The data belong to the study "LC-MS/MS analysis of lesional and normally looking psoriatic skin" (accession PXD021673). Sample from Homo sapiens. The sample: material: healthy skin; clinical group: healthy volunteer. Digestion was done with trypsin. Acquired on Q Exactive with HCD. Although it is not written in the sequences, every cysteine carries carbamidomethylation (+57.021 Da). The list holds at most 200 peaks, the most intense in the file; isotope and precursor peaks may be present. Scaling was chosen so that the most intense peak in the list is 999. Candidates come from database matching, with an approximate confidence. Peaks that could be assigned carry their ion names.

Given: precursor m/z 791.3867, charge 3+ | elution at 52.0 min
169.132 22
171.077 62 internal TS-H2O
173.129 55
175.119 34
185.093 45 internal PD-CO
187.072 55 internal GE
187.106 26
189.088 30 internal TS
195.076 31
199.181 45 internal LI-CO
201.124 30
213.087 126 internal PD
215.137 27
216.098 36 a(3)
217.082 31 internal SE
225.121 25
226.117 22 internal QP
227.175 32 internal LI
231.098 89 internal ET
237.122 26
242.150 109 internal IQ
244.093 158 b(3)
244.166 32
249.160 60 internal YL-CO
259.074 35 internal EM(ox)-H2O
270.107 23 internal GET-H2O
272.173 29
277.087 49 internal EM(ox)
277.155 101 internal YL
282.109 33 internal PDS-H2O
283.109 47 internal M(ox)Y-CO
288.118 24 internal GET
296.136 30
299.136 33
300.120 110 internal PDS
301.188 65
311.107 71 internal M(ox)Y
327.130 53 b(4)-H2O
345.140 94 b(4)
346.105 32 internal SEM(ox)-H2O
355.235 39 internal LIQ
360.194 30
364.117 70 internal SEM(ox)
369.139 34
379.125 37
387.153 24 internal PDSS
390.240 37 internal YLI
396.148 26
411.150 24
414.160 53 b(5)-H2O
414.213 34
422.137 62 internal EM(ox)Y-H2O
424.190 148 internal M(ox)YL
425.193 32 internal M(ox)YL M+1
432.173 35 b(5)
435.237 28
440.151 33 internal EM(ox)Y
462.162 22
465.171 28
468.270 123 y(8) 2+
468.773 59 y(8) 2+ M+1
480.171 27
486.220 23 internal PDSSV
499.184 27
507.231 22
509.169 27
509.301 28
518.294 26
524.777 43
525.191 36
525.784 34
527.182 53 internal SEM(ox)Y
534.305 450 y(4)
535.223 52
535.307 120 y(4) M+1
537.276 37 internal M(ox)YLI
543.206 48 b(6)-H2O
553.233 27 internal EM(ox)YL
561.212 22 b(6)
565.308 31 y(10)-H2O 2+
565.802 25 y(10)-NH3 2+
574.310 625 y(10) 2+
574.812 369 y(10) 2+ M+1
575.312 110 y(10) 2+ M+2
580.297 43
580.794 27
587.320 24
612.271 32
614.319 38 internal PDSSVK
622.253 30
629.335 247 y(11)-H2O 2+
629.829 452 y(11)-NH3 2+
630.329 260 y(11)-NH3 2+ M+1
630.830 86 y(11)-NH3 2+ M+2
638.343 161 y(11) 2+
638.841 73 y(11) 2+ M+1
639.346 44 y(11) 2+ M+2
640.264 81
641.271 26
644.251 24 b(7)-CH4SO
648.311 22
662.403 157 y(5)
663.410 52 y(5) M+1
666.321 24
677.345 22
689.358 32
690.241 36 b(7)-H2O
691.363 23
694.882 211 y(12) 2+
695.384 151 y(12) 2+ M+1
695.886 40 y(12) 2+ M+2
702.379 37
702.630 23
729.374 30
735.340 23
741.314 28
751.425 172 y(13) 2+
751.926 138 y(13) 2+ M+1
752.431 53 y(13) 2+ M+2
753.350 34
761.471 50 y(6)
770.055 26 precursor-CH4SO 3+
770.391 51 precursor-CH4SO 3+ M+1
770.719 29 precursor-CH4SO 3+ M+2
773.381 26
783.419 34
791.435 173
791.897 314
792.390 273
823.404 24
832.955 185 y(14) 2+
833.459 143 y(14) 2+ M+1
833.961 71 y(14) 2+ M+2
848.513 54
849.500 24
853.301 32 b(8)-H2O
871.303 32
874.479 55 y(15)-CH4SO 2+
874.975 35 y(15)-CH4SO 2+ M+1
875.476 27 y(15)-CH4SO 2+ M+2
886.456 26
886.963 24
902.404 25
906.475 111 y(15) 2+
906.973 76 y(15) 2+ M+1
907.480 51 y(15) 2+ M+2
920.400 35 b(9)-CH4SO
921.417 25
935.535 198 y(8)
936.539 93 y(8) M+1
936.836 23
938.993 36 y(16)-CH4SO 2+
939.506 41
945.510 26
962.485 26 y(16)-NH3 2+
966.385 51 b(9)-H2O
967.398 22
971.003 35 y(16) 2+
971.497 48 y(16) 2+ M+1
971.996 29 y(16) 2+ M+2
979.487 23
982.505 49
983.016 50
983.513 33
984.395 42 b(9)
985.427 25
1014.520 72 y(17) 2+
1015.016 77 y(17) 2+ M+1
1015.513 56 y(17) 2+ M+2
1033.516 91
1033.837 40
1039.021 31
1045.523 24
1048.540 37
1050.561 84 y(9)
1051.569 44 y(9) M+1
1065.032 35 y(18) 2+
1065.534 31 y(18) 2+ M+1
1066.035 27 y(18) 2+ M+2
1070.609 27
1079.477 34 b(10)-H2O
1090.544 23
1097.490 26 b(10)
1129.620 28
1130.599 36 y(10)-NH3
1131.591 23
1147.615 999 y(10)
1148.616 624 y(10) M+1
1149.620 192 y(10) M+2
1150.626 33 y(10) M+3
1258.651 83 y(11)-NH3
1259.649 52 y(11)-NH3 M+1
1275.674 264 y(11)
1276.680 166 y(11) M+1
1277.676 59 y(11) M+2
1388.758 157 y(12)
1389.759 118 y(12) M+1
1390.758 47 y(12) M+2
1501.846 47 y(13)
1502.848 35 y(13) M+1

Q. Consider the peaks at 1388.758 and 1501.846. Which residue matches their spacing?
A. The step is 113.088; leucine or isoleucine (L/I) has residue mass 113.084 and matches it.

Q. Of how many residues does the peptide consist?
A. Residues: 21.

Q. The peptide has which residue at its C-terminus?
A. Valine, written V.

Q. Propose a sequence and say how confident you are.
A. GGETSEM(ox)YLIQPDSSVKPYRV, probability 0.99